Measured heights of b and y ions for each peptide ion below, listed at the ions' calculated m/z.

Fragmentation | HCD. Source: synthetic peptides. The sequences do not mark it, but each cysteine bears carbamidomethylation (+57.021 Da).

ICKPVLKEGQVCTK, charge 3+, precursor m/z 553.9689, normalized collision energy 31
* 147.113 -> 9 y1
* 248.160 -> 8 y2
* 274.122 -> 28 b2
* 402.217 -> 1 b3
* 408.191 -> 12 y3
* 475.242 -> 8 y8(2+)
* 484.784 -> 2 b8(2+)
* 507.260 -> 6 y4
* 531.784 -> 8 y9(2+)
* 581.318 -> 5 y10(2+)
* 598.338 -> 7 b5
* 629.845 -> 100 y11(2+)
* 635.318 -> 3 y5
* 692.340 -> 26 y6
* 693.892 -> 58 y12(2+)
* 711.422 -> 3 b6
* 773.908 -> 36 y13(2+)
* 821.382 -> 30 y7
* 949.477 -> 17 y8
* 1062.561 -> 12 y9
* 1161.630 -> 4 y10
* 1258.682 -> 14 y11

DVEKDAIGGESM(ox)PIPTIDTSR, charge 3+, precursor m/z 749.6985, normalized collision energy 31
* 175.119 -> 1 y1
* 215.103 -> 5 b2
* 344.145 -> 2 b3
* 363.199 -> 8 y3
* 395.209 -> 11 y7(2+)
* 478.226 -> 3 y4
* 507.741 -> 1 b10(2+)
* 551.257 -> 1 b11(2+)
* 587.267 -> 3 b5
* 591.310 -> 3 y5
* 658.304 -> 6 b6
* 692.357 -> 5 y6
* 771.388 -> 14 b7
* 789.410 -> 100 y7
* 828.410 -> 3 b8
* 885.431 -> 1 b9
* 999.547 -> 40 y9
* 1014.474 -> 5 b10
* 1101.506 -> 3 b11
* 1248.541 -> 9 b12

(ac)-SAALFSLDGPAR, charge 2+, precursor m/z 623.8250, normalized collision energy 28
* 175.119 -> 3 y1
* 201.087 -> 16 b2
* 272.124 -> 100 b3
* 343.209 -> 7 y3
* 385.208 -> 53 b4
* 400.230 -> 36 y4
* 431.725 -> 2 y8(2+)
* 488.267 -> 1 y9(2+)
* 515.257 -> 22 y5
* 532.277 -> 10 b5
* 619.309 -> 3 b6
* 628.341 -> 16 y6
* 715.373 -> 50 y7
* 862.442 -> 71 y8
* 975.526 -> 17 y9
* 1046.563 -> 2 y10

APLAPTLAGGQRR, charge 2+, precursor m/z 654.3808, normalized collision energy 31
* 169.097 -> 38 b2
* 175.119 -> 65 y1
* 282.181 -> 99 b3
* 331.220 -> 3 y2
* 353.218 -> 87 b4
* 379.225 -> 2 y7(2+)
* 478.275 -> 100 y9(2+)
* 513.794 -> 73 y10(2+)
* 516.300 -> 2 y4
* 567.325 -> 3 b12(2+)
* 570.336 -> 27 y11(2+)
* 573.322 -> 10 y5
* 618.862 -> 72 y12(2+)
* 644.359 -> 18 y6
* 664.403 -> 8 b7
* 735.440 -> 3 b8
* 757.443 -> 6 y7
* 858.490 -> 26 y8
* 955.543 -> 73 y9
* 1026.580 -> 13 y10
* 1133.643 -> 22 b12
* 1139.664 -> 9 y11

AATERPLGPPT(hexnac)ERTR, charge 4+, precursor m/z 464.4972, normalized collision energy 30
* 143.081 -> 10 b2
* 175.119 -> 2 y1
* 353.852 -> 1 y7(3+)
* 481.749 -> 5 y6(2+)
* 494.939 -> 7 y11(3+)
* 529.273 -> 1 b5
* 530.275 -> 4 y7(2+)
* 537.953 -> 13 y12(3+)
* 558.786 -> 5 y8(2+)
* 571.636 -> 100 y13(3+)
* 595.315 -> 37 y14(3+)
* 615.328 -> 1 y9(2+)
* 663.854 -> 9 y10(2+)

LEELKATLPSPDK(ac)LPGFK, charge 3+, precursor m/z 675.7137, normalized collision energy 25
* 147.113 -> 2 y1
* 243.134 -> 15 b2
* 372.177 -> 5 b3
* 393.224 -> 1 b7(2+)
* 448.255 -> 20 y4
* 449.766 -> 2 b8(2+)
* 472.266 -> 100 y8(2+)
* 485.261 -> 5 b4
* 498.292 -> 5 b9(2+)
* 515.782 -> 2 y9(2+)
* 541.808 -> 7 b10(2+)
* 561.340 -> 5 y5
* 564.308 -> 84 y10(2+)
* 613.356 -> 2 b5
* 620.850 -> 6 y11(2+)
* 684.393 -> 3 b6
* 731.445 -> 6 y6
* 732.901 -> 2 b13(2+)
* 770.940 -> 3 y14(2+)
* 785.440 -> 11 b7
* 789.443 -> 2 b14(2+)
* 827.482 -> 5 y15(2+)
* 846.472 -> 7 y7
* 892.004 -> 22 y16(2+)
* 898.524 -> 48 b8
* 943.525 -> 53 y8
* 956.525 -> 7 y17(2+)
* 1030.557 -> 13 y9
* 1082.609 -> 19 b10
* 1127.609 -> 19 y10

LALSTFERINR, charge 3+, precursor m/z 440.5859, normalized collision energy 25
* 185.128 -> 13 b2
* 468.257 -> 5 y7(2+)
* 511.773 -> 32 y8(2+)
* 568.315 -> 100 y9(2+)
* 603.833 -> 57 y10(2+)

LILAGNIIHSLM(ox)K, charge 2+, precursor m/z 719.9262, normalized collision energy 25
* 147.113 -> 4 y1
* 227.175 -> 50 b2
* 294.148 -> 7 y2
* 340.259 -> 25 b3
* 407.232 -> 3 y3
* 411.297 -> 8 b4
* 468.318 -> 2 b5
* 494.264 -> 17 y4
* 514.781 -> 5 y9(2+)
* 550.300 -> 21 y10(2+)
* 582.361 -> 6 b6
* 606.842 -> 100 y11(2+)
* 631.323 -> 19 y5
* 646.873 -> 3 b12(2+)
* 663.384 -> 11 y12(2+)
* 695.445 -> 9 b7
* 744.407 -> 20 y6
* 808.529 -> 3 b8
* 857.491 -> 5 y7
* 945.588 -> 10 b9
* 971.534 -> 7 y8
* 1028.556 -> 31 y9
* 1032.620 -> 2 b10
* 1099.593 -> 26 y10
* 1145.704 -> 3 b11
* 1212.677 -> 25 y11
* 1292.740 -> 4 b12

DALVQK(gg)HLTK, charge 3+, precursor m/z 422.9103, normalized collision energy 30
* 147.113 -> 34 y1
* 187.071 -> 46 b2
* 248.160 -> 29 y2
* 249.655 -> 1 y4(2+)
* 300.155 -> 12 b3
* 361.245 -> 12 y3
* 370.724 -> 4 y5(2+)
* 434.754 -> 24 y6(2+)
* 484.288 -> 100 y7(2+)
* 498.303 -> 23 y4
* 510.285 -> 1 b8(2+)
* 540.830 -> 62 y8(2+)
* 576.348 -> 9 y9(2+)
* 740.441 -> 36 y5
* 868.500 -> 30 y6
* 967.568 -> 7 y7

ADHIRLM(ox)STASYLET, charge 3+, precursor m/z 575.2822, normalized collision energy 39
* 120.066 -> 100 y1
* 187.071 -> 4 b2
* 219.111 -> 2 b4(2+)
* 249.108 -> 4 y2
* 297.161 -> 4 b5(2+)
* 324.130 -> 41 b3
* 353.703 -> 4 b6(2+)
* 427.221 -> 24 b7(2+)
* 437.214 -> 7 b4
* 470.737 -> 18 b8(2+)
* 521.261 -> 35 b9(2+)
* 556.779 -> 28 b10(2+)
* 593.315 -> 9 b5
* 600.296 -> 20 b11(2+)
* 706.399 -> 6 b6
* 853.435 -> 8 b7
* 940.467 -> 3 b8
* 1041.515 -> 4 b9
* 1112.552 -> 5 b10
* 1199.584 -> 17 b11
* 1362.647 -> 3 b12